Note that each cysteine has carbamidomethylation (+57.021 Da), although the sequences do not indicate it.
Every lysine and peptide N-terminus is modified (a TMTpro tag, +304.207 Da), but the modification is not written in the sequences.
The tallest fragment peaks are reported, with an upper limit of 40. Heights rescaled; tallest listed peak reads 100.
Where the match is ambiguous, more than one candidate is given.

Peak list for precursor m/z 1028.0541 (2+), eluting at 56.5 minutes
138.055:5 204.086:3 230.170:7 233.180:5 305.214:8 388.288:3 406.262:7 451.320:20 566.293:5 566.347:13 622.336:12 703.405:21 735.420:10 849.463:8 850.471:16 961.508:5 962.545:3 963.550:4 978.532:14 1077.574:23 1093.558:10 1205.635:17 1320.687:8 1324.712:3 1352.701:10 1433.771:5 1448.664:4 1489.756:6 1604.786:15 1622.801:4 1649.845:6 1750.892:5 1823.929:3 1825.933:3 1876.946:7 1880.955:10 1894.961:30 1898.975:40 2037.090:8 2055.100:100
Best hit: TSELNLDQFHDK
Match probability: 0.99
Other contenders: none
Precursor mass error: +0.3 ppm
Matched intensity: 71%
Protein match: Calnexin (Canx, P35565)
Residues: 172-183
Observed mass: 2054.094 Da
Marked peaks: 451.320 = y1, 566.347 = y2, 703.405 = y3, 850.471 = y4, 978.532 = y5, 1093.558 = y6, 1320.687 = y8, 1433.771 = y9, 1649.845 = y11, 406.262 = b1, 622.336 = b3, 735.420 = b4, 849.463 = b5, 962.545 = b6, 1077.574 = b7, 1205.635 = b8, 1352.701 = b9, 1489.756 = b10, 1604.786 = b11, 961.508 = y5-NH3, 1324.712 = a9, 2055.100 = precursor, 305.214 = intact tag, 963.550 = b6 13C

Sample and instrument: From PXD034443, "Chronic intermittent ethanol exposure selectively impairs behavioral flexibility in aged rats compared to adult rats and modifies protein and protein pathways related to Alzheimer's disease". The biological source of the sample is Rattus norvegicus. Experimental condition: material: hippocampus; time: young adult (8 weeks old at start); tmt mix: ethanol gavage and water gavage rats; fraction: 22. The digesting enzyme was trypsin. Data acquired on Q Exactive HF.